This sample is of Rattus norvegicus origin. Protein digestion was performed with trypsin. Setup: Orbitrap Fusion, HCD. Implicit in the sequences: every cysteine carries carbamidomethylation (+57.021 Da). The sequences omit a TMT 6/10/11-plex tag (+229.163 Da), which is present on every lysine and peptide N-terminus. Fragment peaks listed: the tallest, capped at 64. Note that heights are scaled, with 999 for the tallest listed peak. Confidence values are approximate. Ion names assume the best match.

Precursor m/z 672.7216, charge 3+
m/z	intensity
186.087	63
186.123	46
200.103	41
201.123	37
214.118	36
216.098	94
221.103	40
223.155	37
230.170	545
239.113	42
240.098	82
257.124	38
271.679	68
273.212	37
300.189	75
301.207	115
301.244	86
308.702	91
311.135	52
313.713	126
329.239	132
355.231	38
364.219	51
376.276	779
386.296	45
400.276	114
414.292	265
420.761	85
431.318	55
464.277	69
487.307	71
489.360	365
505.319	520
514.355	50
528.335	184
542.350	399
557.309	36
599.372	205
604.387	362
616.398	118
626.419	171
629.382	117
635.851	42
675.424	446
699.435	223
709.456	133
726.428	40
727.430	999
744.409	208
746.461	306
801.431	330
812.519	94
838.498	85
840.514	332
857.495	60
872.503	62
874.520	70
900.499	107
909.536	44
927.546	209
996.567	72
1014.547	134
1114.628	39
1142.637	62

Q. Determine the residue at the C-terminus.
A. It is lysine (K).

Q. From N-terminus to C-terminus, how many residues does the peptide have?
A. 15 amino acid residues.

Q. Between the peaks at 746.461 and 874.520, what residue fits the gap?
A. Here the gap is 128.059, a match for glutamine (Q) with its residue mass of 128.059.

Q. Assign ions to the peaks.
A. {"186.087": "internal QG", "200.103": "internal QA", "201.123": "internal IS", "216.098": "internal SQ", "230.170": "cleaved tag", "257.124": "internal QQ", "273.212": "a(1)", "301.207": "b(1)", "376.276": "y(1)", "386.296": "a(2)", "414.292": "b(2)", "487.307": "y(2)-H2O", "505.319": "y(2)", "514.355": "a(3)", "542.350": "b(3)", "599.372": "b(4)", "604.387": "y(3)", "675.424": "y(4)", "699.435": "a(5)", "727.430": "b(5)", "746.461": "y(5)", "812.519": "a(6)", "840.514": "b(6)", "857.495": "y(6)-NH3", "874.520": "y(6)", "909.536": "b(7)-H2O", "927.546": "b(7)", "996.567": "b(8)-H2O", "1142.637": "b(9)"}

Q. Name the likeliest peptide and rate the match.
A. ALQGQISSQQAAVEK
Match probability: 99%